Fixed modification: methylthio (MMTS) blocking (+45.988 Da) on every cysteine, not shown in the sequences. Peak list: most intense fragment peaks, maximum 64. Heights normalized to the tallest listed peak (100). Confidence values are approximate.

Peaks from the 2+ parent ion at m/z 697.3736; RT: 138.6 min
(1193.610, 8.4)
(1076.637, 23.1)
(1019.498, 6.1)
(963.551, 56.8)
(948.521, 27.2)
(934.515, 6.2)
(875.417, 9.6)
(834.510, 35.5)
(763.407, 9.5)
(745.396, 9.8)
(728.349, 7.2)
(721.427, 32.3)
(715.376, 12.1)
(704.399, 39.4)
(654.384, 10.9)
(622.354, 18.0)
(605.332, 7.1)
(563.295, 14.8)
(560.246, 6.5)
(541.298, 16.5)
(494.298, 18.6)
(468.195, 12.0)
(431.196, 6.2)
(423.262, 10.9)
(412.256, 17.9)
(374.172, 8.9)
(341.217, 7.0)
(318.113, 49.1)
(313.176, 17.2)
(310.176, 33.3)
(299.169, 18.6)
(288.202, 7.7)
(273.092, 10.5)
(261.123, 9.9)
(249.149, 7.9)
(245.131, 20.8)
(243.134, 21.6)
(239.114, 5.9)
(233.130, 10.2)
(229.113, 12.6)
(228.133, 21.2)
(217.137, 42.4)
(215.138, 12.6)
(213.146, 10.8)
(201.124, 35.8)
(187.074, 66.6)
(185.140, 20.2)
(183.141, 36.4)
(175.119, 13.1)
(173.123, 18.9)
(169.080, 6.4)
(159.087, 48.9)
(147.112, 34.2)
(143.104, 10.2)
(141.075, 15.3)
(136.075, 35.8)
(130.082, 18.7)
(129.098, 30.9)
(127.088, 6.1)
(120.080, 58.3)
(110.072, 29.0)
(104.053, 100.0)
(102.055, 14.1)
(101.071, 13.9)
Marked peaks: 147.112 is y1 +K, 310.176 is y2 +Y, 423.262 is y3 +I, 494.298 is y4 +A, 622.354 is y5 +Q, 721.427 is y6 +V, 834.510 is y7 +I, 963.551 is y8 +E, 1076.637 is y9 +L, 187.074 is b2 +GE, 318.113 is b3 +M, 431.196 is b4 +L, 560.246 is b5 +E, 605.332 is y5-17, 704.399 is y6-17, 215.138 is internal-LE-28, 217.137 is internal-ML-28, 228.133 is internal-VQ, 243.134 is internal-LE, 245.131 is internal-ML, 341.217 is internal-IVQ, 374.172 is internal-EML, 412.256 is internal-IVQA, 101.071 is immonium Q, 102.055 is immonium E, 104.053 is immonium M, 136.075 is immonium Y
Match: GEMLEIVQAIYK
Chance of being right: 99%
Modifications: none | Calculated monoisotopic mass: 1392.7323 Da | Share of listed intensity explained: 55% | Bonds covered: 10 of 11 | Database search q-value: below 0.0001 | Source protein: Hippocalcin-like protein 1 (HPCAL1, P42324) | Protein positions: 119-130 | Residues the ladder does not order: G1-E2

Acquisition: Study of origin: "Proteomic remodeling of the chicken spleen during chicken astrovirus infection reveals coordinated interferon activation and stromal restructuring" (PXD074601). The origin of the sample is Gallus gallus. Recorded for this sample: strain: specific-pathogen-free White Leghorn; material: spleen; time: 4 days post-infection. The protease used was trypsin. Acquired on Q Exactive.